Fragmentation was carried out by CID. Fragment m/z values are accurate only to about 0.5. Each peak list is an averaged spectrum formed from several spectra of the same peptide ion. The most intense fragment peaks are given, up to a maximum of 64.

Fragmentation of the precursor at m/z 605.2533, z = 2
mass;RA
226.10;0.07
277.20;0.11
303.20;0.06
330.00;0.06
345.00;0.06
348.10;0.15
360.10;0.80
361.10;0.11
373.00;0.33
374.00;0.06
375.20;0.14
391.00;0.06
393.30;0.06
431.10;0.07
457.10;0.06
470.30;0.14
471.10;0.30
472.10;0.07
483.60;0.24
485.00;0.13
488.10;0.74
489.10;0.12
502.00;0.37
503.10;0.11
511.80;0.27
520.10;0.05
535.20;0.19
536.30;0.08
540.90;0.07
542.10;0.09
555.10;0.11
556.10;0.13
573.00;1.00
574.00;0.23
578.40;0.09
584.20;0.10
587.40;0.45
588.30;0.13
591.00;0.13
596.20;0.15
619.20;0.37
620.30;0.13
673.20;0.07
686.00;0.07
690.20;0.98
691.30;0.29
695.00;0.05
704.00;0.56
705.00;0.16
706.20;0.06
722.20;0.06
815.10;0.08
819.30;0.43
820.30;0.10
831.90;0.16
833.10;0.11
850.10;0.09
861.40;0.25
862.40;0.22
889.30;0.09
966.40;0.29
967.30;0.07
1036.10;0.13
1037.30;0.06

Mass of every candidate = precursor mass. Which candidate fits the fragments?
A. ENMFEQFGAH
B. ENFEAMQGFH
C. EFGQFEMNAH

B, peptide ENFEAMQGFH. Matches (b and y ions) = 6 for A, 14 for B and 3 for C.

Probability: 0.99
Peak annotations: 303.20 y_2; 360.10 y_3; 488.10 y_4; 619.20 y_5; 690.20 y_6; 819.30 y_7; 966.40 y_8; 483.60 y_8^2; 540.90 y_9^2; 391.00 b_3; 520.10 b_4; 722.20 b_6; 471.10 y_4-NH3; 673.20 y_6-NH3; 226.10 b_2-H2O; 373.00 b_3-H2O; 889.30 b_8-H2O; 596.20 p-H2O^2; 361.10 y_3 isotope; 472.10 y_4-NH3 isotope; 489.10 y_4 isotope; 620.30 y_5 isotope; 691.30 y_6 isotope; 820.30 y_7 isotope; 967.30 y_8 isotope